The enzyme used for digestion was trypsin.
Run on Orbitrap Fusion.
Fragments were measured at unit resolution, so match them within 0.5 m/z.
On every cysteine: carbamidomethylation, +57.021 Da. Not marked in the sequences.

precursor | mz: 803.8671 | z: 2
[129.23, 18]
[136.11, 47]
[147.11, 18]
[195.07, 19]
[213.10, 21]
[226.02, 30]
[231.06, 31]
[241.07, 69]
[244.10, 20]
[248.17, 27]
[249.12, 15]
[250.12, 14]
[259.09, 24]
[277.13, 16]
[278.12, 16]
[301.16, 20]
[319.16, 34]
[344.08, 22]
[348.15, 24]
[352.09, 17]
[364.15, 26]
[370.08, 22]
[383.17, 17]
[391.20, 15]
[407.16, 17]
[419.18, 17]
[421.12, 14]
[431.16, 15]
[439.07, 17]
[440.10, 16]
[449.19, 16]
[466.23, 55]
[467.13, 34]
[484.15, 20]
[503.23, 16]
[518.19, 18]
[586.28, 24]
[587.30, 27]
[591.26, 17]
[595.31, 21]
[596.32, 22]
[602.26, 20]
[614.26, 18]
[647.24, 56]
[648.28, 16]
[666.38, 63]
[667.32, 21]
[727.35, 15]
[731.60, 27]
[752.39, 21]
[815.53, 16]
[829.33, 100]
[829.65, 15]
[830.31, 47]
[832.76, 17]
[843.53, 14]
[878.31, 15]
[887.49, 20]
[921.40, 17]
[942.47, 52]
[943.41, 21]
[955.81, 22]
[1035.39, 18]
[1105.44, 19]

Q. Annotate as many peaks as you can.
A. {"y1 +K": 147.11, "y2 +T": 248.17, "y3 +A": 319.16, "y4 +F": 466.23, "y5 +E": 595.31, "y6 +A": 666.38, "y7 +Y": 829.33, "y8 +L": 942.47, "y9 +Y": 1105.44, "b2 +EE": 259.09, "y3-H2O": 301.16, "y4-NH3": 449.19, "b2-H2O": 241.07, "b3-H2O": 370.08, "b4-H2O": 484.15, "b5-H2O": 647.24, "a2": 231.06, "immonium Y": 136.11, "y6 M+1": 667.32, "y8 M+1": 943.41}

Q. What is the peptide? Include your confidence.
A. EEENYLYAEFATK (firm)